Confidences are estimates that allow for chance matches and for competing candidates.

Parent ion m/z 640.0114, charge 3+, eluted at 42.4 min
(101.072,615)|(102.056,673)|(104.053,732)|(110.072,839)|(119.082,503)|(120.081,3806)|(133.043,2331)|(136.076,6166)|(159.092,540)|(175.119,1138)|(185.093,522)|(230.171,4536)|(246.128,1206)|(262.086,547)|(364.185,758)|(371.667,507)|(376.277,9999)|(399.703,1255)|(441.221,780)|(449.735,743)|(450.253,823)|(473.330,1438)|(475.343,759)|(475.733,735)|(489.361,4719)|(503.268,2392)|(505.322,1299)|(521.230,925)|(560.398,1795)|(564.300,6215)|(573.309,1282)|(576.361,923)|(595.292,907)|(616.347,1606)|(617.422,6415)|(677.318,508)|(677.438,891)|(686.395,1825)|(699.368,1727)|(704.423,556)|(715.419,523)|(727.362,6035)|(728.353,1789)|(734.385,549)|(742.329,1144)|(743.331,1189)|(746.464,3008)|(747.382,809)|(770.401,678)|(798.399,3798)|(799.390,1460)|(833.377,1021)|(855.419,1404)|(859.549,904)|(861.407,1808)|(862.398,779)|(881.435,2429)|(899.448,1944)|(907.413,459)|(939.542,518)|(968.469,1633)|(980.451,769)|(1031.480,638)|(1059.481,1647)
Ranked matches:
1. [TMT6plex]-GYNYATC[Carbamidomethyl]LEGALK[TMT6plex] | near certain, 99%
Theoretical neutral mass: 1917.0072 Da; Explained intensity: 59%; Cleavages seen: 11 of 12; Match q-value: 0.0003; From protein: Glutamine--fructose-6-phosphate aminotransferase [isomerizing] 2 (GFPT2, O94808); Location: 547-559; Precursor neutral mass: 1917.012 Da; Stretches of unproven order: G1-Y2
Assigned peaks:
(101.072,615) none|(102.056,673) Imm-E|(104.053,732) none|(110.072,839) none|(119.082,503) none|(120.081,3806) none|(133.043,2331) Imm-C(cam)|(136.076,6166) Imm-Y|(159.092,540) none|(175.119,1138) none|(185.093,522) none|(230.171,4536) whole tag|(246.128,1206) none|(262.086,547) TC[Carbamidomethyl] internal|(364.185,758) none|(371.667,507) none|(376.277,9999) y(1)|(399.703,1255) none|(441.221,780) none|(449.735,743) none|(450.253,823) b(2)|(473.330,1438) none|(475.343,759) none|(475.733,735) none|(489.361,4719) y(2)|(503.268,2392) none|(505.322,1299) none|(521.230,925) none|(560.398,1795) y(3)|(564.300,6215) b(3)|(573.309,1282) none|(576.361,923) none|(595.292,907) none|(616.347,1606) none|(617.422,6415) y(4)|(677.318,508) none|(677.438,891) none|(686.395,1825) none|(699.368,1727) a(4)|(704.423,556) none|(715.419,523) none|(727.362,6035) b(4)|(728.353,1789) none|(734.385,549) none|(742.329,1144) none|(743.331,1189) none|(746.464,3008) y(5)|(747.382,809) none|(770.401,678) a(5)|(798.399,3798) b(5)|(799.390,1460) none|(833.377,1021) none|(855.419,1404) none|(859.549,904) y(6)|(861.407,1808) none|(862.398,779) none|(881.435,2429) b(6)-H2O|(899.448,1944) b(6)|(907.413,459) none|(939.542,518) none|(968.469,1633) none|(980.451,769) none|(1031.480,638) a(7)|(1059.481,1647) b(7)

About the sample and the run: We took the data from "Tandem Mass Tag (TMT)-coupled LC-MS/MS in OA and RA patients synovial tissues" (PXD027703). Origin (species): Homo sapiens. Proteins were proteolysed with trypsin. Tandem mass spectra were obtained on Q Exactive by means of HCD fragmentation.